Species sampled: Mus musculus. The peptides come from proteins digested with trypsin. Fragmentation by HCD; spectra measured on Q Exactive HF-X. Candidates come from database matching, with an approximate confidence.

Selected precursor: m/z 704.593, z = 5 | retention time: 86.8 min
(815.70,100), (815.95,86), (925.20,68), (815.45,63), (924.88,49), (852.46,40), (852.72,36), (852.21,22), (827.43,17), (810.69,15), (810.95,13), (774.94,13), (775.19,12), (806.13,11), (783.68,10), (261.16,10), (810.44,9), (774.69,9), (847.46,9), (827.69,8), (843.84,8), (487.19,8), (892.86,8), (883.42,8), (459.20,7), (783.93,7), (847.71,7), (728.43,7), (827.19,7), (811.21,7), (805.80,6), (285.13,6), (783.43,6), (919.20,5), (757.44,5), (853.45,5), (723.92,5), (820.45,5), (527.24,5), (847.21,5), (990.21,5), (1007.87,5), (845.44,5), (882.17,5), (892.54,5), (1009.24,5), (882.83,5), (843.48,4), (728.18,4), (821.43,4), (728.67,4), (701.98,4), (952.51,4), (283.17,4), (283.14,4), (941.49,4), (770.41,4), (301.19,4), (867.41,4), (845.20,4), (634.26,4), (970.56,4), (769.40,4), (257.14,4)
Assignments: 805.80 is y21^3 | 843.48 is y22^3 | 892.54 is y23^3 | 924.88 is y24^3 | 970.56 is y25^3 | 261.16 is b2 | 810.44 is b13^2 | 806.13 is y21^3 iso1 | 810.95 is b13^2 iso1
Proposed peptide: LFYADHPFIFLVRDNQSGSLLFIGRLVRPK
Confidence: 60%
Other contenders: something unlisted (40%)
Measured neutral mass: 3517.929 Da